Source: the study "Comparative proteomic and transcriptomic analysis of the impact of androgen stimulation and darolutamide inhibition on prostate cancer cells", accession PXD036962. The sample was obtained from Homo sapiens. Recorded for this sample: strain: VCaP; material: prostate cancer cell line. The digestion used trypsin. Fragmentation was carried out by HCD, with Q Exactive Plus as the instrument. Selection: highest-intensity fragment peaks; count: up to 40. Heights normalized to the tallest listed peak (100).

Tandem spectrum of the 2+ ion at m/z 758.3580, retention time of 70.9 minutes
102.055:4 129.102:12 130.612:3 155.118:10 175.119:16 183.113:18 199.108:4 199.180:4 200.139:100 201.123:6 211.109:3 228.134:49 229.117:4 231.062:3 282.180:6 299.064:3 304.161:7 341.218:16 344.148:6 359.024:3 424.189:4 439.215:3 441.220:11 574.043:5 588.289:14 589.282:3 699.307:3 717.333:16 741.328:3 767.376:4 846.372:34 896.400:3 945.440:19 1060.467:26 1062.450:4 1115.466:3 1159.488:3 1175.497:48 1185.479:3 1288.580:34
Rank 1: NLLDDVEEFHER
Probability correct: 99%
Mods: none
Theoretical neutral mass: 1514.7001 Da
Error: +0.9 ppm
Bonds covered: 10 of 11
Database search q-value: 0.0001
Protein's organism: Homo sapiens
Labelled peaks:
102.055 4 immonium E
129.102 12 none
130.612 3 none
155.118 10 none
175.119 16 y1+
183.113 18 none
199.108 4 none
199.180 4 none
200.139 100 a2+
201.123 6 internal-LD-CO
211.109 3 b2-NH3+
228.134 49 b2+
229.117 4 internal-LD
231.062 3 internal-DD
282.180 6 none
299.064 3 none
304.161 7 y2+
341.218 16 b3+
344.148 6 internal-LDD
359.024 3 none
424.189 4 y3-NH3+
439.215 3 b4-NH3+
441.220 11 y3+
574.043 5 none
588.289 14 y4+
589.282 3 none
699.307 3 none
717.333 16 y5+
741.328 3 none
767.376 4 none
846.372 34 y6+
896.400 3 none
945.440 19 y7+
1060.467 26 y8+
1062.450 4 none
1115.466 3 none
1159.488 3 none
1175.497 48 y9+
1185.479 3 none
1288.580 34 y10+